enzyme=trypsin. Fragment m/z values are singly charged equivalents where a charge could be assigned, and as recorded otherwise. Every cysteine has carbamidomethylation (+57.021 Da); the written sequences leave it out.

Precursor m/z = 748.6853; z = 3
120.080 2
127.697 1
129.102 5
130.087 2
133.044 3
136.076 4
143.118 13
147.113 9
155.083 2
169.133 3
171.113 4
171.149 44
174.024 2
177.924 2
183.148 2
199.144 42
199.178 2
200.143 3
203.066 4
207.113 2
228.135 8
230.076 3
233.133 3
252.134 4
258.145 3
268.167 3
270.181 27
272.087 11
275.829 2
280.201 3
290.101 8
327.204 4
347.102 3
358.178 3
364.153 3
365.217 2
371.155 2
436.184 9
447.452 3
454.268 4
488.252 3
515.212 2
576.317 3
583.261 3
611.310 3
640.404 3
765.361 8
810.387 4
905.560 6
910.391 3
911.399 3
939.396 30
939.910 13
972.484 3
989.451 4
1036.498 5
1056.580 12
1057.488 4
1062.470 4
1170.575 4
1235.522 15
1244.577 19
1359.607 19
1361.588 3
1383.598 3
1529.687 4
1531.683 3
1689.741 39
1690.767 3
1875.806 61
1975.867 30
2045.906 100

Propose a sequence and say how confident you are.
- VVAVGECGLDYDRLNFCEK (0.99)

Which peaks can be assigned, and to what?
imm(F) 120.08
y1-H2O 129.10
y1-NH3 130.09
imm(C(cam)) 133.04
imm(Y) 136.08
internal VA-CO 143.12
y1 147.11
internal VA 171.11
a2 171.15
b2 199.14
internal LN 228.14
y2-H2O 258.15
b3 270.18
internal VAVG 327.20
internal GEC 347.10
y3 436.18
y4 583.26
y12++ 765.36
y6 810.39
y9 1244.58
y10 1359.61
y12 1529.69
y13 1689.74
y15 1875.81
y17 2045.91

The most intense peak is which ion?
m/z 2045.906 represents y17, namely the last 17 residues (AVGECGLDYDRLNFCEK), charge 1+.

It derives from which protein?
Deoxyribonuclease TATDN1 (LOC113502851, A0A7E5WI65, Trichoplusia ni), residues 110 to 128.

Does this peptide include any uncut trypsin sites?
No cut occurred after R13, so the count is 1.

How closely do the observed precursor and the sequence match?
Calculation gives m/z 748.6856, hence an error of -0.5 ppm.